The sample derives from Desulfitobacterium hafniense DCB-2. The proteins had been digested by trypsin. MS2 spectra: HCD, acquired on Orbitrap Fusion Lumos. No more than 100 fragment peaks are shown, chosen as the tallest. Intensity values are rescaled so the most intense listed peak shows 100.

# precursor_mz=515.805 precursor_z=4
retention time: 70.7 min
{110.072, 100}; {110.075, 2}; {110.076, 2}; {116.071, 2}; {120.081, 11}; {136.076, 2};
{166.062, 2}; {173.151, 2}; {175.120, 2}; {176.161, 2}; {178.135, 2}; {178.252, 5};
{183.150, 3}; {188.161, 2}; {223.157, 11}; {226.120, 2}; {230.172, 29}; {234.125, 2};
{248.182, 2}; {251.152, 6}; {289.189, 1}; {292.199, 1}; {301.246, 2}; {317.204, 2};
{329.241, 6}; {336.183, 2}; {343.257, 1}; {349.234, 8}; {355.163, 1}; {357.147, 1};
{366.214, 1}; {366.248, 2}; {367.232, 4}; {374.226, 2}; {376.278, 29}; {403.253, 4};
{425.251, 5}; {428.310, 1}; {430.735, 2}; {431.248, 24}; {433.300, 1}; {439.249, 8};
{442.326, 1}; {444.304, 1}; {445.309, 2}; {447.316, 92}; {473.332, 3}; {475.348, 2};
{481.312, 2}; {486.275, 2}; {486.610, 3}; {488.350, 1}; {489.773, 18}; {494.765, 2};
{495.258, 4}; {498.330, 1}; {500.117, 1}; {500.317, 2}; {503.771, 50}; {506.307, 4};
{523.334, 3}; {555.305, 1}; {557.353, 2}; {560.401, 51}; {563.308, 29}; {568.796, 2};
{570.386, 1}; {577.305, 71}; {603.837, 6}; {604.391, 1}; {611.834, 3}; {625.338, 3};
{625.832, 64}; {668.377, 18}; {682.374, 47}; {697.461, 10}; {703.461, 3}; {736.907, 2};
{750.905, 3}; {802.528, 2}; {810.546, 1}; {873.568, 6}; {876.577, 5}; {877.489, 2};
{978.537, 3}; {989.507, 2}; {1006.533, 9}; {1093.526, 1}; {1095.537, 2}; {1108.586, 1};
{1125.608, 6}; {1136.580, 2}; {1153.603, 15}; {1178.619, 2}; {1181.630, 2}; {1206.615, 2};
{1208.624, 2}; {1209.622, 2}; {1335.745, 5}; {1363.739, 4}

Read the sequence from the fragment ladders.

For precursor m/z 515.805 and charge 4+: neutral mass 2059.191 Da.

y series, read from the C-terminus, beginning at water plus a proton (19.018):
y1 376.278: +357.260 = K(+229.16)
y2 447.316: +71.038 = A
y3 560.401: +113.085 = L/I
y4 697.461: +137.060 = H
y5 810.546: +113.085 = L/I
From the final y ion to the full peptide (MH+): 1249.65 = a gap that this step does not resolve

Here is the b series, read from the N-terminus and starting from a proton (1.007):
b1 367.232: +366.225 = H with the terminal +229.16
b2 523.334: +156.102 = R
b? 877.489: +354.155 = a gap that this step does not resolve
b? 1006.533: +129.044 = E
b? 1153.603: +147.070 = F
b? 1363.739: +210.136 = a gap that may be L/I + P (this step gives no order)

b 1153.603 plus y 810.546 differs from the neutral mass plus two protons by 97.06 = P

From these steps alone: (tmt)-HR{354.155}EFPLHLAK(tmt). Mass does not tell L from I, so L stands for either.

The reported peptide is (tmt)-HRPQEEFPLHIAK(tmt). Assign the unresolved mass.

354.155 = PQE (calculated 354.154)
Total: 2059.173 Da calculated, 2059.191 Da from the precursor.

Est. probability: 99%
Matched peaks: imm. H at 110.07, imm. F at 120.08, int. LH-CO at 223.16, int. PQ at 226.12, whole tag at 230.17, int. LH at 251.15, b6³⁺ at 336.18, y4²⁺ at 349.23, int. PQE at 355.16, b4-NH3²⁺ at 366.21, b1 at 367.23, y1 at 376.28, b5-NH3²⁺ at 430.74, b5²⁺ at 439.25, y2 at 447.32, b6-H2O²⁺ at 494.77, b6-NH3²⁺ at 495.26, b6²⁺ at 503.77, b2-NH3 at 506.31, b2 at 523.33, y3 at 560.40, b7-NH3²⁺ at 568.80, b7²⁺ at 577.31, b8²⁺ at 625.83, b9²⁺ at 682.37, y4 at 697.46, b10²⁺ at 750.91, y5 at 810.55, b5 at 877.49, a6 at 978.54, b6-NH3 at 989.51, b6 at 1006.53, a7 at 1125.61, b7-NH3 at 1136.58, b7 at 1153.60, a9 at 1335.75, b9 at 1363.74